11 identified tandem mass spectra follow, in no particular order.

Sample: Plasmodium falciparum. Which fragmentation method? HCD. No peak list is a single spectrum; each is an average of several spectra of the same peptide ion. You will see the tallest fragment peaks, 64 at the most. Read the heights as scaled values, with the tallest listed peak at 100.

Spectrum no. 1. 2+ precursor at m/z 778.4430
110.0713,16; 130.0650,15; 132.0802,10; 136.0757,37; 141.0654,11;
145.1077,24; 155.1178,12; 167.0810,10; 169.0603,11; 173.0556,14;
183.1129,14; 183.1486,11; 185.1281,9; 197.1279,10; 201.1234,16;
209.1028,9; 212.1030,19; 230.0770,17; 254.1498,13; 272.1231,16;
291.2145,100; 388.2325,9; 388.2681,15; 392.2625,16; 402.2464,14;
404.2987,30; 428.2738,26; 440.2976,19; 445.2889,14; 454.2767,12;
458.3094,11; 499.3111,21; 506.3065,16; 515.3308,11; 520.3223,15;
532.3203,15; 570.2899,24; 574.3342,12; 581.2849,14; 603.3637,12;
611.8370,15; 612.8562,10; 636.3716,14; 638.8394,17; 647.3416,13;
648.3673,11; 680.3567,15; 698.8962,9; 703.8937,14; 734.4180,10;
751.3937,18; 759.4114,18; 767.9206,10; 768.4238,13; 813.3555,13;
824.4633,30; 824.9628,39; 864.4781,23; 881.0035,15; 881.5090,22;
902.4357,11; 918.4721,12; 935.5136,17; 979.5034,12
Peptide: [iTRAQ4plex]-IISYAQGFMLLR
Certainty: strong, 90%
Elemental formula: C70[13C]3H118N17[15N]O17S; Share of listed intensity explained: 16%; Cleavages seen: 4 of 11
Peaks accounted for: 532.3203 -> y4 | 864.4781 -> y7 | 935.5136 -> y8 | 458.3094 -> b3 | 918.4721 -> y8-NH3 | 440.2976 -> b3-H2O | 603.3637 -> b4-H2O | 136.0757 -> imm. Y | 145.1077 -> cleaved tag

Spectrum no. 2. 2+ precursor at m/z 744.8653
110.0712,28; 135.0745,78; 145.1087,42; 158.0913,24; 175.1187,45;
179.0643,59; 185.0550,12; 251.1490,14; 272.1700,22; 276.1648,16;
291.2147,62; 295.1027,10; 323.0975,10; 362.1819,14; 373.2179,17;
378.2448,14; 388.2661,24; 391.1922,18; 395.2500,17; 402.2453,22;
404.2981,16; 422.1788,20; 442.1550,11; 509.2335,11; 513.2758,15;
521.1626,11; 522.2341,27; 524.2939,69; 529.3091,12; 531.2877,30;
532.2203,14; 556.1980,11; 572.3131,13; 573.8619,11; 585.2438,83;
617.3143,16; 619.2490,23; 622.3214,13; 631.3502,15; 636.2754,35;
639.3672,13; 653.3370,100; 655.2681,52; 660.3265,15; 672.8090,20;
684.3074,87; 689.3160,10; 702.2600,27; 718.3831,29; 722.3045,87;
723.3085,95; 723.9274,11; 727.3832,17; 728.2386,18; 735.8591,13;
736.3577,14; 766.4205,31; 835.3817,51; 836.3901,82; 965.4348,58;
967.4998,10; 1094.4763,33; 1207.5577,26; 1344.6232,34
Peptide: [iTRAQ4plex]-HLEEISNMSER
Certainty: very strong, 99%
Elemental formula: C58[13C]3H101N18[15N]O22S; Share of listed intensity explained: 41%; Cleavages seen: 9 of 10
Peaks accounted for: 175.1187 -> y1 | 391.1922 -> y3 | 522.2341 -> y4 | 636.2754 -> y5 | 723.3085 -> y6 | 836.3901 -> y7 | 965.4348 -> y8 | 1094.4763 -> y9 | 1207.5577 -> y10 | 395.2500 -> b2 | 524.2939 -> b3 | 653.3370 -> b4 | 766.4205 -> b5 | 967.4998 -> b7 | 158.0913 -> y1-NH3 | 619.2490 -> y5-NH3 | 735.8591 -> precursor-H2O^2+ | 736.3577 -> precursor-NH3^2+ | 110.0712 -> imm. H | 145.1087 -> cleaved tag

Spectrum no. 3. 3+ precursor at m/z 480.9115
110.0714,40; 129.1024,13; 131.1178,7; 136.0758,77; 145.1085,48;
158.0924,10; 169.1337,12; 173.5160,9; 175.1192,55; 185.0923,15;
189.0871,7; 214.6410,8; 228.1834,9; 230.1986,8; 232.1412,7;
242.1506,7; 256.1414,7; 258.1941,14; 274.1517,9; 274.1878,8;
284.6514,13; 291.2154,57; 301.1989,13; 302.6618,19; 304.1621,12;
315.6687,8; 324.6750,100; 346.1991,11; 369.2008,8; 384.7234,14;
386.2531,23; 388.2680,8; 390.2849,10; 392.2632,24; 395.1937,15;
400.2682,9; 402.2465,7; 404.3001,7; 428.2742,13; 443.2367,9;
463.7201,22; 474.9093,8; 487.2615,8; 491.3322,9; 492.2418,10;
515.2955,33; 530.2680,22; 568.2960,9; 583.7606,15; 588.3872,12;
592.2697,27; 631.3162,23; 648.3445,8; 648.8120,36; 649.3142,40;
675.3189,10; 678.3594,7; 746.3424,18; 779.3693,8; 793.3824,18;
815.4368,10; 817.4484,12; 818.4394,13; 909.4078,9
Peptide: [iTRAQ4plex]-IQEYDTSRER
Certainty: very strong, 99%
Elemental formula: C57[13C]3H97N18[15N]O22; Share of listed intensity explained: 52%; Cleavages seen: 8 of 9
Peaks accounted for: 175.1192 -> y1 | 304.1621 -> y2 | 274.1517 -> y4^2+ | 648.3445 -> y5 | 324.6750 -> y5^2+ | 463.7201 -> y7^2+ | 592.2697 -> y9^2+ | 258.1941 -> b1 | 386.2531 -> b2 | 515.2955 -> b3 | 678.3594 -> b4 | 793.3824 -> b5 | 158.0924 -> y1-NH3 | 443.2367 -> y3-NH3 | 530.2680 -> y4-NH3 | 631.3162 -> y5-NH3 | 315.6687 -> y5-H2O^2+ | 746.3424 -> y6-NH3 | 909.4078 -> y7-NH3 | 583.7606 -> y9-NH3^2+ | 230.1986 -> a1 | 474.9093 -> precursor-H2O^3+ | 189.0871 -> TS internal | 136.0758 -> imm. Y | 145.1085 -> cleaved tag

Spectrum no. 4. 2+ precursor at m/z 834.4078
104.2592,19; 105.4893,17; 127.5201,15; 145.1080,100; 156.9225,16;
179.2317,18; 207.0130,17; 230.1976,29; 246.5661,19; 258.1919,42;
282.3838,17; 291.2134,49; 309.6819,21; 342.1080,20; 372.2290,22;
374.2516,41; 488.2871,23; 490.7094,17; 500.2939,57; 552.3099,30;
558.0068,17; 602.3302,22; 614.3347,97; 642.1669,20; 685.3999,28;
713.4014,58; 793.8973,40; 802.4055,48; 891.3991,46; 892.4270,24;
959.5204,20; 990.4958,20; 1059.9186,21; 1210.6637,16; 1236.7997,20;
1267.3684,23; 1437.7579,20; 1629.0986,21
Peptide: [iTRAQ4plex]-LNQNVC[Carbamidomethyl]ENNM[Oxidation]K[iTRAQ4plex]
Certainty: very strong, 99%
Elemental formula: C61[13C]6H114N20[15N]2O23S2; Share of listed intensity explained: 56%; Cleavages seen: 5 of 10
Peaks accounted for: 291.2134 -> y1 | 258.1919 -> b1 | 500.2939 -> b3 | 614.3347 -> b4 | 713.4014 -> b5 | 374.2516 -> y2-CH4SO | 488.2871 -> y3-CH4SO | 602.3302 -> y4-CH4SO | 891.3991 -> y6-CH4SO | 230.1976 -> a1 | 685.3999 -> a5 | 802.4055 -> precursor-CH4SO^2+ | 145.1080 -> cleaved tag

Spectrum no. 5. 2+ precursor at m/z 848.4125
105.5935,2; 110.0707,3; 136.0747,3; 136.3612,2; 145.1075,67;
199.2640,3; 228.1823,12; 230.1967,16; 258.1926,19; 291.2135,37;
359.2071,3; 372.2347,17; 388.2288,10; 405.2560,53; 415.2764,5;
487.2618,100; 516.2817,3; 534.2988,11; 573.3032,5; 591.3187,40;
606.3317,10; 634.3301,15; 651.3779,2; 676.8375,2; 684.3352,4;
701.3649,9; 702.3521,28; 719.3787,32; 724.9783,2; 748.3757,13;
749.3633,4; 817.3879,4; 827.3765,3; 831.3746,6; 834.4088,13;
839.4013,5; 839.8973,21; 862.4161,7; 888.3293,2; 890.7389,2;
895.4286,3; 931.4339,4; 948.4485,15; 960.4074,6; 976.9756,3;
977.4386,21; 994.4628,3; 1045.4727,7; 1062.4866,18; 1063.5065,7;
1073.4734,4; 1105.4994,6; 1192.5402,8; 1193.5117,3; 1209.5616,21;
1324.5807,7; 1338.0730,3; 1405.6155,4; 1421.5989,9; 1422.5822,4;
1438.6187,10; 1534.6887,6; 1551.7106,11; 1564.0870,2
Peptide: [iTRAQ4plex]-INDFNNDQGENK[iTRAQ4plex]
Certainty: very strong, 99%
Elemental formula: C65[13C]6H110N20[15N]2O26; Share of listed intensity explained: 86%; Cleavages seen: 11 of 11
Peaks accounted for: 291.2135 -> y1 | 405.2560 -> y2 | 534.2988 -> y3 | 591.3187 -> y4 | 719.3787 -> y5 | 834.4088 -> y6 | 948.4485 -> y7 | 1062.4866 -> y8 | 1209.5616 -> y9 | 1324.5807 -> y10 | 1438.6187 -> y11 | 258.1926 -> b1 | 372.2347 -> b2 | 487.2618 -> b3 | 634.3301 -> b4 | 748.3757 -> b5 | 862.4161 -> b6 | 977.4386 -> b7 | 1105.4994 -> b8 | 1405.6155 -> b11 | 388.2288 -> y2-NH3 | 516.2817 -> y3-H2O | 573.3032 -> y4-H2O | 701.3649 -> y5-H2O | 702.3521 -> y5-NH3 | 1045.4727 -> y8-NH3 | 1192.5402 -> y9-NH3 | 1421.5989 -> y11-NH3 | 960.4074 -> b7-NH3 | 230.1967 -> a1 | 606.3317 -> a4 | 839.4013 -> precursor-H2O^2+ | 839.8973 -> precursor-NH3^2+ | 145.1075 -> cleaved tag | 1063.5065 -> y8 isotope | 1422.5822 -> y11-NH3 isotope

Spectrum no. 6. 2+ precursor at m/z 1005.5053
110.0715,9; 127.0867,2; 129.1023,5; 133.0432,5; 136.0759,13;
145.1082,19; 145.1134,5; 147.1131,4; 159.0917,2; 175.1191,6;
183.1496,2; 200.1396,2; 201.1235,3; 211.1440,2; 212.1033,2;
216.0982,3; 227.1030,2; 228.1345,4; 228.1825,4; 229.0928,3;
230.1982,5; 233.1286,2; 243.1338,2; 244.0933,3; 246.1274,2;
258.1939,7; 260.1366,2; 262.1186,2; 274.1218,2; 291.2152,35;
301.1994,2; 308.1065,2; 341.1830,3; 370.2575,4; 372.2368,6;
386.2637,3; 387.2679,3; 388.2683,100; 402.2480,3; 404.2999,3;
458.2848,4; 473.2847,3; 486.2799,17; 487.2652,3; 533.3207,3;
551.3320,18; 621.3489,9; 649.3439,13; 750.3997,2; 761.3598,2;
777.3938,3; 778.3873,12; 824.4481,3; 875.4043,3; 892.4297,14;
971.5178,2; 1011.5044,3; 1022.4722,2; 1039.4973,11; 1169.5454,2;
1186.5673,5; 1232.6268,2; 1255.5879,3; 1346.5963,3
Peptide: [iTRAQ4plex]-INNYENFFC[Carbamidomethyl]IYPK[iTRAQ4plex]
Certainty: very strong, 99%
Elemental formula: C89[13C]6H136N20[15N]2O24S; Share of listed intensity explained: 79%; Cleavages seen: 12 of 12
Peaks accounted for: 291.2152 -> y1 | 388.2683 -> y2 | 551.3320 -> y3 | 824.4481 -> y5 | 971.5178 -> y6 | 1232.6268 -> y8 | 258.1939 -> b1 | 372.2368 -> b2 | 486.2799 -> b3 | 649.3439 -> b4 | 778.3873 -> b5 | 892.4297 -> b6 | 1039.4973 -> b7 | 1186.5673 -> b8 | 1346.5963 -> b9 | 370.2575 -> y2-H2O | 533.3207 -> y3-H2O | 761.3598 -> b5-NH3 | 875.4043 -> b6-NH3 | 1022.4722 -> b7-NH3 | 1169.5454 -> b8-NH3 | 230.1982 -> a1 | 458.2848 -> a3 | 621.3489 -> a4 | 750.3997 -> a5 | 1011.5044 -> a7 | 216.0982 -> EN-CO internal | 229.0928 -> NN internal | 244.0933 -> EN internal | 246.1274 -> C[Carbamidomethyl]I-CO internal | 262.1186 -> NF internal | 274.1218 -> C[Carbamidomethyl]I internal | 308.1065 -> FC[Carbamidomethyl] internal | 133.0432 -> imm. C(cam) | 136.0759 -> imm. Y | 145.1082 -> cleaved tag

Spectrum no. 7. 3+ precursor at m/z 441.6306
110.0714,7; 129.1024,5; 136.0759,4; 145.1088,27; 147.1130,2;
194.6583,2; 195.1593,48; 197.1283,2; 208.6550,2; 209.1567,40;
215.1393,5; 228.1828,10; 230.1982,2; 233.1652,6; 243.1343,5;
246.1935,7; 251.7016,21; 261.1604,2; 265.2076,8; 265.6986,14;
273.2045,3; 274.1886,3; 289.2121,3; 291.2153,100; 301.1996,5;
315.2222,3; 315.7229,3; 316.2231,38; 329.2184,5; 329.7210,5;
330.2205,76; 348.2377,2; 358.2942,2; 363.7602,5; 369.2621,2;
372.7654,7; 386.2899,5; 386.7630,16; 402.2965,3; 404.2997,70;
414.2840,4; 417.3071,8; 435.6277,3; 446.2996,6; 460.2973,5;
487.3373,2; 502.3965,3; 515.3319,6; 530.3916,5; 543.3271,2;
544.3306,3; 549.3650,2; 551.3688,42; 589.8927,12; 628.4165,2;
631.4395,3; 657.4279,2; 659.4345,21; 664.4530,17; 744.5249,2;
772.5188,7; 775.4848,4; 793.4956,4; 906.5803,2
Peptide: [iTRAQ4plex]-K[iTRAQ4plex]IELFLK[iTRAQ4plex]
Certainty: very strong, 99%
Elemental formula: C56[13C]9H111N12[15N]3O13; Share of listed intensity explained: 68%; Cleavages seen: 6 of 6; From protein: Merozoite surface protein 1 (MSP1, Q8I0U8); Residues: 653-659; Protein's organism: Plasmodium falciparum
Peaks accounted for: 291.2153 -> y1 | 404.2997 -> y2 | 551.3688 -> y3 | 664.4530 -> y4 | 793.4956 -> y5 | 906.5803 -> y6 | 417.3071 -> b1 | 209.1567 -> b1^2+ | 530.3916 -> b2 | 265.6986 -> b2^2+ | 659.4345 -> b3 | 330.2205 -> b3^2+ | 772.5188 -> b4 | 386.7630 -> b4^2+ | 460.2973 -> b5^2+ | 273.2045 -> y1-H2O | 274.1886 -> y1-NH3 | 386.2899 -> y2-H2O | 775.4848 -> y5-H2O | 502.3965 -> a2 | 631.4395 -> a3 | 744.5249 -> a4 | 435.6277 -> precursor-H2O^3+ | 215.1393 -> IE-CO internal | 233.1652 -> LF-CO internal | 243.1343 -> IE internal | 261.1604 -> LF internal | 145.1088 -> cleaved tag

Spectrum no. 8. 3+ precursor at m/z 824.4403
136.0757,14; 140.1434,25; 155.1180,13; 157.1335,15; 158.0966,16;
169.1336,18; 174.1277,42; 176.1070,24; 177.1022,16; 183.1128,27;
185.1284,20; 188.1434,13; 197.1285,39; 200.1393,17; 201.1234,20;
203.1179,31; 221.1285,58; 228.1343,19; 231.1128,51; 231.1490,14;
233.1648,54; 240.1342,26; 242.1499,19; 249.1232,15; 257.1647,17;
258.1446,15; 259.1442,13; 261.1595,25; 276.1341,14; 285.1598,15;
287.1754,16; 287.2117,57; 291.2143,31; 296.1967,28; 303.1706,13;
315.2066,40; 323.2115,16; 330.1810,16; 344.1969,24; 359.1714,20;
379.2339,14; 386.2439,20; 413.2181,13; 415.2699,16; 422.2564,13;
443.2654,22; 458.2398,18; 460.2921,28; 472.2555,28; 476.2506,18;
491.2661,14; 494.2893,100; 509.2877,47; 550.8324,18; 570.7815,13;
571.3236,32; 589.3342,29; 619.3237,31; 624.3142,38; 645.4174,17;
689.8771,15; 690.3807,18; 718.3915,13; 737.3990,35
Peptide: [iTRAQ4plex]-K[iTRAQ4plex]IDNLDLYDENIIDSMK[iTRAQ4plex]
Certainty: very strong, 99%
Elemental formula: C100[13C]9H179N24[15N]3O35S; Share of listed intensity explained: 25%; Cleavages seen: 9 of 16
Peaks accounted for: 291.2143 -> y1 | 422.2564 -> y2 | 509.2877 -> y3 | 624.3142 -> y4 | 737.3990 -> y5 | 645.4174 -> b3 | 323.2115 -> b3^2+ | 494.2893 -> b6^2+ | 550.8324 -> b7^2+ | 689.8771 -> b9^2+ | 203.1179 -> y2-NH3^2+ | 136.0757 -> imm. Y | 690.3807 -> b9^2+ isotope

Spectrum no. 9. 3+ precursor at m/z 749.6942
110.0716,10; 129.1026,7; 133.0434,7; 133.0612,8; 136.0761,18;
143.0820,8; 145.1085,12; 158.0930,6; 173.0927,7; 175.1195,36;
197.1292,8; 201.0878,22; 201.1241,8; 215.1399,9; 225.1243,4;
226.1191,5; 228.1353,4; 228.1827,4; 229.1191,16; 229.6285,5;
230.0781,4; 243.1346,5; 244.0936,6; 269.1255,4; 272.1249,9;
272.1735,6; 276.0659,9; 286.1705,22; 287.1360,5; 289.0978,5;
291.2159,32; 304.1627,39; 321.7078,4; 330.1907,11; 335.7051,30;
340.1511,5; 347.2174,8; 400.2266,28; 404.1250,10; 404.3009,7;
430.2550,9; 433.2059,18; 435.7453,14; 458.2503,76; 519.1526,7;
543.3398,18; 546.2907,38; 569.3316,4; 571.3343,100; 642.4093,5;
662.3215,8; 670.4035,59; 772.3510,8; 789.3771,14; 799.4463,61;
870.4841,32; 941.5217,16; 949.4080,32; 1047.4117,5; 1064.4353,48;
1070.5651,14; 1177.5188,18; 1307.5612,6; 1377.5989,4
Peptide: [iTRAQ4plex]-GQQLVEAAEIDC[Carbamidomethyl]QDLEER
Certainty: very strong, 99%
Elemental formula: C89[13C]3H151N26[15N]O36S; Share of listed intensity explained: 77%; Cleavages seen: 15 of 17
Peaks accounted for: 175.1195 -> y1 | 304.1627 -> y2 | 433.2059 -> y3 | 546.2907 -> y4 | 789.3771 -> y6 | 949.4080 -> y7 | 1064.4353 -> y8 | 1177.5188 -> y9 | 1377.5989 -> y11 | 330.1907 -> b2 | 458.2503 -> b3 | 571.3343 -> b4 | 670.4035 -> b5 | 799.4463 -> b6 | 870.4841 -> b7 | 941.5217 -> b8 | 1070.5651 -> b9 | 158.0930 -> y1-NH3 | 287.1360 -> y2-NH3 | 772.3510 -> y6-NH3 | 1047.4117 -> y8-NH3 | 430.2550 -> a3 | 543.3398 -> a4 | 642.4093 -> a5 | 143.0820 -> AA internal | 173.0927 -> EA-CO internal | 201.0878 -> EA internal | 201.1241 -> VE-CO internal | 215.1399 -> EI-CO internal | 225.1243 -> EI-H2O internal | 229.1191 -> VE internal | 243.1346 -> EI internal | 244.0936 -> QD internal | 272.1249 -> EAA internal | 276.0659 -> DC[Carbamidomethyl] internal | 289.0978 -> C[Carbamidomethyl]Q internal | 404.1250 -> DC[Carbamidomethyl]Q internal | 519.1526 -> DC[Carbamidomethyl]QD internal | 133.0434 -> imm. C(cam) | 145.1085 -> cleaved tag

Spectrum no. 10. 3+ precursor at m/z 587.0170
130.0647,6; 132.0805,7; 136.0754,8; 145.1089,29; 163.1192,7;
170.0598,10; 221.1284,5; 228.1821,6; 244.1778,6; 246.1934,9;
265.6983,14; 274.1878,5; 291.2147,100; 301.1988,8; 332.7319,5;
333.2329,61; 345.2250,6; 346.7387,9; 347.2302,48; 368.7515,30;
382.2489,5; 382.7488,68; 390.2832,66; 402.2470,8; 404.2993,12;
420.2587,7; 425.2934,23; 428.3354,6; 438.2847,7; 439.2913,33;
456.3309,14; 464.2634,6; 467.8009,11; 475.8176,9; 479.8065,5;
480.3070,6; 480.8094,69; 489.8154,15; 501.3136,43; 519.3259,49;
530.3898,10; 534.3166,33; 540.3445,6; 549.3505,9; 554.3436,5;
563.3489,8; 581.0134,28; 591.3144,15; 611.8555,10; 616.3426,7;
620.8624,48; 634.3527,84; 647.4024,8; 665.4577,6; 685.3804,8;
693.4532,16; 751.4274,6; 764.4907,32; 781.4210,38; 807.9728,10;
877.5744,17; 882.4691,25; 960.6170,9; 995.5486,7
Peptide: [iTRAQ4plex]-LK[iTRAQ4plex]YALTFDEVK[iTRAQ4plex]
Certainty: very strong, 99%
Elemental formula: C75[13C]9H135N16[15N]3O21; Share of listed intensity explained: 71%; Cleavages seen: 10 of 10
Peaks accounted for: 291.2147 -> y1 | 390.2832 -> y2 | 519.3259 -> y3 | 634.3527 -> y4 | 781.4210 -> y5 | 882.4691 -> y6 | 995.5486 -> y7 | 751.4274 -> y10^2+ | 530.3898 -> b2 | 265.6983 -> b2^2+ | 693.4532 -> b3 | 347.2302 -> b3^2+ | 764.4907 -> b4 | 382.7488 -> b4^2+ | 877.5744 -> b5 | 439.2913 -> b5^2+ | 489.8154 -> b6^2+ | 563.3489 -> b7^2+ | 620.8624 -> b8^2+ | 685.3804 -> b9^2+ | 274.1878 -> y1-NH3 | 501.3136 -> y3-H2O | 616.3426 -> y4-H2O | 960.6170 -> b6-H2O | 480.8094 -> b6-H2O^2+ | 554.3436 -> b7-H2O^2+ | 611.8555 -> b8-H2O^2+ | 665.4577 -> a3 | 581.0134 -> precursor-H2O^3+ | 136.0754 -> imm. Y | 145.1089 -> cleaved tag

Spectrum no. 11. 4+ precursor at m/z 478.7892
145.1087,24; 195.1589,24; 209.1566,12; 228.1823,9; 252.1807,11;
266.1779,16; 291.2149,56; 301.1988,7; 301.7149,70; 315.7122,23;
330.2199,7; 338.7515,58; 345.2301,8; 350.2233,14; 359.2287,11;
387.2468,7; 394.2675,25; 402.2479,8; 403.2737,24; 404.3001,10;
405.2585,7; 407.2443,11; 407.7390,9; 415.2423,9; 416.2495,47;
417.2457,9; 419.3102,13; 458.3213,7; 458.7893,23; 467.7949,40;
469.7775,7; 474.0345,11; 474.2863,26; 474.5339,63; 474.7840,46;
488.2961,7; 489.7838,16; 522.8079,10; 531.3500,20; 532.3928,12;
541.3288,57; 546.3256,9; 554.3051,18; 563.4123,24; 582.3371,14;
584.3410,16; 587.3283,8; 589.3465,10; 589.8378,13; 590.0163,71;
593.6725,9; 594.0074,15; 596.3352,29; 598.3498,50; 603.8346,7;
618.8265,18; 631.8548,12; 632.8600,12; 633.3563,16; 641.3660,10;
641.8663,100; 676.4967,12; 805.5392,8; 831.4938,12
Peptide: [iTRAQ4plex]-K[iTRAQ4plex]NVSNFEEIK[iTRAQ4plex]K[iTRAQ4plex]
Certainty: very strong, 99%
Elemental formula: C75[13C]12H146N20[15N]4O23; Share of listed intensity explained: 67%; Cleavages seen: 10 of 10
Peaks accounted for: 291.2149 -> y1 | 563.4123 -> y2 | 676.4967 -> y3 | 338.7515 -> y3^2+ | 805.5392 -> y4 | 403.2737 -> y4^2+ | 467.7949 -> y5^2+ | 541.3288 -> y6^2+ | 598.3498 -> y7^2+ | 641.8663 -> y8^2+ | 209.1566 -> b1^2+ | 531.3500 -> b2 | 266.1779 -> b2^2+ | 315.7122 -> b3^2+ | 359.2287 -> b4^2+ | 831.4938 -> b5 | 416.2495 -> b5^2+ | 489.7838 -> b6^2+ | 554.3051 -> b7^2+ | 618.8265 -> b8^2+ | 394.2675 -> y4-H2O^2+ | 458.7893 -> y5-H2O^2+ | 589.3465 -> y7-H2O^2+ | 589.8378 -> y7-NH3^2+ | 632.8600 -> y8-H2O^2+ | 633.3563 -> y8-NH3^2+ | 350.2233 -> b4-H2O^2+ | 407.2443 -> b5-H2O^2+ | 407.7390 -> b5-NH3^2+ | 474.2863 -> precursor-H2O^4+ | 474.5339 -> precursor-NH3^4+ | 145.1087 -> cleaved tag | 474.7840 -> precursor-NH3^4+ isotope